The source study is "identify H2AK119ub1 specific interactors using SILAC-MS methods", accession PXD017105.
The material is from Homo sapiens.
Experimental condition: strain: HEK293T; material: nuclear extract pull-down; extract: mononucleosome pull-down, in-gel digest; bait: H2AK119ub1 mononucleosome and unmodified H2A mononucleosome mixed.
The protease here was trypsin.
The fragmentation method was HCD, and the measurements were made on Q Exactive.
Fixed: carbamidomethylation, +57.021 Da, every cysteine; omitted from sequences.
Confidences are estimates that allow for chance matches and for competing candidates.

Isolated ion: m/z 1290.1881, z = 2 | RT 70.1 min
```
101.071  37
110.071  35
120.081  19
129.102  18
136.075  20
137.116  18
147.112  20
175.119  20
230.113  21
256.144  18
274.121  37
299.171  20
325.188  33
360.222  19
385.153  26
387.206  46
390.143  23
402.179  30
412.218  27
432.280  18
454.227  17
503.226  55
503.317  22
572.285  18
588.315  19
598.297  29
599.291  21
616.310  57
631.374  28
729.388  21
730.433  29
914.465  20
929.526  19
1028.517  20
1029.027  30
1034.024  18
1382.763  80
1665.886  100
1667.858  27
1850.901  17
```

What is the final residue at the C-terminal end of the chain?
Lysine, i.e. K.

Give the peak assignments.
101.071 immonium Q | 129.102 y1-H2O | 147.112 y1 | 230.113 int TQ | 274.121 int CL | 299.171 int LGQ | 325.188 b3-H2O | 387.206 int CLL | 390.143 int TQC | 402.179 int QCL | 432.280 y4 | 454.227 int PLNE | 503.226 b4 | 503.317 y5 | 588.315 a5 | 598.297 b5-H2O | 599.291 b5-NH3 | 616.310 b5 | 631.374 y6 | 729.388 b6 | 730.433 y7 | 914.465 b8 | 929.526 y9 | 1382.763 y13 | 1665.886 y15

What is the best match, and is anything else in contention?
ITQCLLGQPWPLNEAQVQASVVK
Estimated confidence: 99%

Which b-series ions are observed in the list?
b4, b5, b6 and b8.

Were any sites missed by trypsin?
None.

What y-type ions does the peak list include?
y1, y4, y5, y6, y7, y9, y13 and y15.

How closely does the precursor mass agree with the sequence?
Referenced to the computed m/z of 1290.1861, the error is +1.5 ppm.